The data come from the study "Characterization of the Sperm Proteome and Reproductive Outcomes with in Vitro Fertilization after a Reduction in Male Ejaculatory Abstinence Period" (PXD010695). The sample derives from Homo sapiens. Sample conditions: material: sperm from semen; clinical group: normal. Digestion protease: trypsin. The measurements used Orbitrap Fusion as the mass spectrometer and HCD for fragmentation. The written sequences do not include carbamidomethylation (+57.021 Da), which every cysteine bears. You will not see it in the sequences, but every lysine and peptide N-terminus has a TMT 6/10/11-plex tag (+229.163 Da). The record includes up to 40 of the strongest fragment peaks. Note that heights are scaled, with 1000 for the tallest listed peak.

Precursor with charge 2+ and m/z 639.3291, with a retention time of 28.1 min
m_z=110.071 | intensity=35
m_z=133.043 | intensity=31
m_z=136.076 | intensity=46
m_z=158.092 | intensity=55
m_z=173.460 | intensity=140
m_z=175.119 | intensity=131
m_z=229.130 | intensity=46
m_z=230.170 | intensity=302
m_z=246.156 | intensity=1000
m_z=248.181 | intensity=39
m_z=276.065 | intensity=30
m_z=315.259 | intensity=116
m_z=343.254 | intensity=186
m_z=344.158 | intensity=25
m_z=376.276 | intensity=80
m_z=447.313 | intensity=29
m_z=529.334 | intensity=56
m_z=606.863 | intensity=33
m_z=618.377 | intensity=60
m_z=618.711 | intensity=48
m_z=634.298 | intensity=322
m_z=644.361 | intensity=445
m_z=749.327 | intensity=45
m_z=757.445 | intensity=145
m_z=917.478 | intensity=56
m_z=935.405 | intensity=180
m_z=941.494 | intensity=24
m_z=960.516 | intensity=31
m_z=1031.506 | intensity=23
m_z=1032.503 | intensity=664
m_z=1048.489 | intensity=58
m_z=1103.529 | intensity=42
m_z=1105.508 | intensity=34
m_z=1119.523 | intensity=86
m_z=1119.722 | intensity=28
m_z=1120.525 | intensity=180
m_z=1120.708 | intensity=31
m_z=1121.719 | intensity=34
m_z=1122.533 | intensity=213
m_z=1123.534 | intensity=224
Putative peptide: LWDICDAR
Estimated confidence: 99%
Theoretical neutral mass: 1276.6437 Da
Matched intensity: 72%
Backbone bonds with an ion: 7 of 7
Source protein: Sperm flagellar protein 2 (SPEF2, Q9C093)
Protein positions: 1116-1123
Labelled peaks:
m_z=110.071 | intensity=35 | label=?
m_z=133.043 | intensity=31 | label=immonium C(cam)
m_z=136.076 | intensity=46 | label=?
m_z=158.092 | intensity=55 | label=y1-NH3
m_z=173.460 | intensity=140 | label=?
m_z=175.119 | intensity=131 | label=y1
m_z=229.130 | intensity=46 | label=y2-NH3
m_z=230.170 | intensity=302 | label=whole tag
m_z=246.156 | intensity=1000 | label=y2
m_z=248.181 | intensity=39 | label=?
m_z=276.065 | intensity=30 | label=internal-CD
m_z=315.259 | intensity=116 | label=a1
m_z=343.254 | intensity=186 | label=b1
m_z=344.158 | intensity=25 | label=y3-NH3
m_z=376.276 | intensity=80 | label=?
m_z=447.313 | intensity=29 | label=?
m_z=529.334 | intensity=56 | label=b2
m_z=606.863 | intensity=33 | label=?
m_z=618.377 | intensity=60 | label=?
m_z=618.711 | intensity=48 | label=?
m_z=634.298 | intensity=322 | label=y5
m_z=644.361 | intensity=445 | label=b3
m_z=749.327 | intensity=45 | label=y6
m_z=757.445 | intensity=145 | label=b4
m_z=917.478 | intensity=56 | label=b5
m_z=935.405 | intensity=180 | label=y7
m_z=941.494 | intensity=24 | label=?
m_z=960.516 | intensity=31 | label=?
m_z=1031.506 | intensity=23 | label=?
m_z=1032.503 | intensity=664 | label=b6
m_z=1048.489 | intensity=58 | label=?
m_z=1103.529 | intensity=42 | label=?
m_z=1105.508 | intensity=34 | label=?
m_z=1119.523 | intensity=86 | label=?
m_z=1119.722 | intensity=28 | label=?
m_z=1120.525 | intensity=180 | label=?
m_z=1120.708 | intensity=31 | label=?
m_z=1121.719 | intensity=34 | label=?
m_z=1122.533 | intensity=213 | label=?
m_z=1123.534 | intensity=224 | label=?